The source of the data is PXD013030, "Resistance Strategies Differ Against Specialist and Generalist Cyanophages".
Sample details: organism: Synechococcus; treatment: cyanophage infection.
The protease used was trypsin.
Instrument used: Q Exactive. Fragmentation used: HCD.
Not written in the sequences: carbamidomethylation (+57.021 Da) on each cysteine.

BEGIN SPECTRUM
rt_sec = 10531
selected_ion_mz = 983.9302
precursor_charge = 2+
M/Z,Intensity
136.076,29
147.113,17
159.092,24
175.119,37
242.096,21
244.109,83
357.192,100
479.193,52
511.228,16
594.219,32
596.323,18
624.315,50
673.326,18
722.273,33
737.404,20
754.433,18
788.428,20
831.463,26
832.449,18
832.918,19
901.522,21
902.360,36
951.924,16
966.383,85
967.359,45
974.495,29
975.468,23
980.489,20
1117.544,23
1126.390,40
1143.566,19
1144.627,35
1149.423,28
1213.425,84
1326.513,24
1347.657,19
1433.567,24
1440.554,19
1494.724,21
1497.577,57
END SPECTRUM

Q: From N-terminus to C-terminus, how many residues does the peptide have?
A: A total of 18 residues.

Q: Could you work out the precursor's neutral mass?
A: The neutral mass is 1965.846 Da, from (m/z − 1.00728) × 2.

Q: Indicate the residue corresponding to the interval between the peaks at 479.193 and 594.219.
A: Taking the difference yields 115.026, in agreement with aspartate (D), residue mass 115.027.

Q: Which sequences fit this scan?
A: WGLLGNLSCPM[Oxidation]GADGCDK
Probability: 99%

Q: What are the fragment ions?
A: [(147.113, "y1+"), (159.092, "imm. W"), (244.109, "b2+"), (357.192, "b3+"), (479.193, "y4+"), (594.219, "y5+"), (624.315, "b6-NH3+"), (722.273, "y7+"), (737.404, "b7-NH3+"), (951.924, "precursor-CH4SO++"), (1126.390, "y10+"), (1149.423, "y11-CH4SO+"), (1213.425, "y11+"), (1326.513, "y12+"), (1440.554, "y13+"), (1497.577, "y14+")]

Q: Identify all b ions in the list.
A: b2 and b3.

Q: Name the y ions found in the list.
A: y1, y4, y5, y7, y10, y11, y12, y13 and y14.

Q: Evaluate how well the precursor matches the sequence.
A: Theoretical m/z 983.9264; mass error +3.8 ppm.

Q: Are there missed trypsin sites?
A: None were missed.